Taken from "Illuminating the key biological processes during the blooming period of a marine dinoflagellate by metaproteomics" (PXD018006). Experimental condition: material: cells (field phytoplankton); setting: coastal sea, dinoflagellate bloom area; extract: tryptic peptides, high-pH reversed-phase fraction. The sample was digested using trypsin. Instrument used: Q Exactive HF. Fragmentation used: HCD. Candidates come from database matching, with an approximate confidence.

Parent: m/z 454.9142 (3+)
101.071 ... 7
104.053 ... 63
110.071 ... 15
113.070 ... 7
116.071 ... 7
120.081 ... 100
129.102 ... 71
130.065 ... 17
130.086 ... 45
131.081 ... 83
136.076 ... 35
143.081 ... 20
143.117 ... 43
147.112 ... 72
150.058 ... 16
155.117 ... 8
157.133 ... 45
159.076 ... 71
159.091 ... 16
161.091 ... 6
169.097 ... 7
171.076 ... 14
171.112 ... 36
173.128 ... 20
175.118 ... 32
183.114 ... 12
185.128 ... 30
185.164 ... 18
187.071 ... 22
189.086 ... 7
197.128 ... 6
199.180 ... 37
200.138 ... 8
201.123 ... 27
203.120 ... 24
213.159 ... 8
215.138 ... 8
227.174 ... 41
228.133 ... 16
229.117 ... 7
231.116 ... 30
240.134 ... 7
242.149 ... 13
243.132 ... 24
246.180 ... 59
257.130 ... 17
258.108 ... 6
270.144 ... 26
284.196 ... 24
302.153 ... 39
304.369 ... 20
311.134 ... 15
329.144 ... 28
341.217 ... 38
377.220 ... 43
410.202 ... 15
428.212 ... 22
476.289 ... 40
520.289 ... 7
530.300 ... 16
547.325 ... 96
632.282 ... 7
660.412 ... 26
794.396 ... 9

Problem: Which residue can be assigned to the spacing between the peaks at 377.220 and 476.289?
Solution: The gap equals 99.069 and corresponds to valine (V), which has a residue mass of 99.068.

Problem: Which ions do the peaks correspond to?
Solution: 147.11 y_1 | 246.18 y_2 | 377.22 y_3 | 476.29 y_4 | 547.33 y_5 | 660.41 y_6 | 159.08 b_2 | 632.28 b_7 | 129.10 y_1-H2O | 130.09 y_1-NH3 | 530.30 y_5-NH3 | 329.14 b_4-H2O | 428.21 b_5-H2O | 131.08 a_2 | 258.11 internal-ADA | 284.20 internal-LAV | 302.15 internal-AVM | 104.05 imm M

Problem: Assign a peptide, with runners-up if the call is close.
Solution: SASTVADALAVMVK
ID confidence: very strong, 99%

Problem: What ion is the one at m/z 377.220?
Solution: Ion: y_3. m/z: 377.220. Corresponds to the last 3 residues (MVK), charge 1+.

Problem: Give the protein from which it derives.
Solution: Uncharacterized protein (PCOR1329_LOCUS50303, A0ABN9UR51, Prorocentrum cordatum), residues 158 to 171 (shared; other genes: 2).

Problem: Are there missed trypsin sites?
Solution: Zero missed sites.